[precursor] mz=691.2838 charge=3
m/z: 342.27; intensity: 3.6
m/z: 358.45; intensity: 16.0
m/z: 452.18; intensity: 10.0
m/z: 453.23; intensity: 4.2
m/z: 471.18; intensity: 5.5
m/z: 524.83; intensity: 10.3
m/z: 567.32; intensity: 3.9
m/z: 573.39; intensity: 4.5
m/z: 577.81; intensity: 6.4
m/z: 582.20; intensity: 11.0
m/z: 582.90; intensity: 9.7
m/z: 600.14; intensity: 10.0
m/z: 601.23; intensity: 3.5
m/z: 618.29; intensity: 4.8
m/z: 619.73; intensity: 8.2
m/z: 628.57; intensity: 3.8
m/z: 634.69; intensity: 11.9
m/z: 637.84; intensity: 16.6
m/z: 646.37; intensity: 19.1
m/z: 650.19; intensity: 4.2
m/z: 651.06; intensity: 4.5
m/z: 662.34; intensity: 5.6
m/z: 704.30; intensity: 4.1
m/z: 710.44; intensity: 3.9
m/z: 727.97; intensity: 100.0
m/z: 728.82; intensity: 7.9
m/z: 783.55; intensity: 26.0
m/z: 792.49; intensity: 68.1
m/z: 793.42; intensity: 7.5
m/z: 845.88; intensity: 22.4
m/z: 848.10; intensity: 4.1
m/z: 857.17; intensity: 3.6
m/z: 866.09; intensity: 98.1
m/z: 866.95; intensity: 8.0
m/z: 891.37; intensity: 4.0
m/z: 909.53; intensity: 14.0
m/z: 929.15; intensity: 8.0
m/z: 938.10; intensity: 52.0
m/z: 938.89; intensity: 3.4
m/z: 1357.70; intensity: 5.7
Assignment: S[Dehydrated]QGSFEYQDTQDHDYGGR
How sure: moderate
Close rivals: SQGS[Dehydrated]FEYQDTQDHDYGGR, very weak
The site of the modification is ambiguous.
Peak assignments for the leading candidate: 727.97 is y(12)(2+), 866.09 is y(14)(2+), 792.49 is y(13)(2+), 938.10 is y(16)(2+), 783.55 is y(13)-H2O(2+), 646.37 is y(11)(2+), 909.53 is y(15)(2+) or b(8), 582.20 is y(10)(2+), 524.83 is y(9)(2+), 452.18 is y(4), 600.14 is b(6)-H2O, 619.73 is y(16)-H2O(3+), 577.81 is y(14)(3+), 471.18 is b(5)-H2O, 618.29 is b(6), 573.39 is y(10)-H2O(2+), 453.23 is y(4)+i, 704.30 is y(6), 891.37 is b(8)-H2O, 567.32 is y(5), 342.27 is b(4)

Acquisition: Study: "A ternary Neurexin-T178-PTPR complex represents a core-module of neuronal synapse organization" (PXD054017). Species in the dataset: Mus musculus and Rattus norvegicus. Conditions of this sample: material: brain membrane fraction; treatment: affinity purification with anti-NXPH1; method: Orbitrap Elite, CID top10. Digestion was done with trypsin. MS/MS fragmentation: CID. Fragment masses are of low resolution, good to about 0.5 m/z.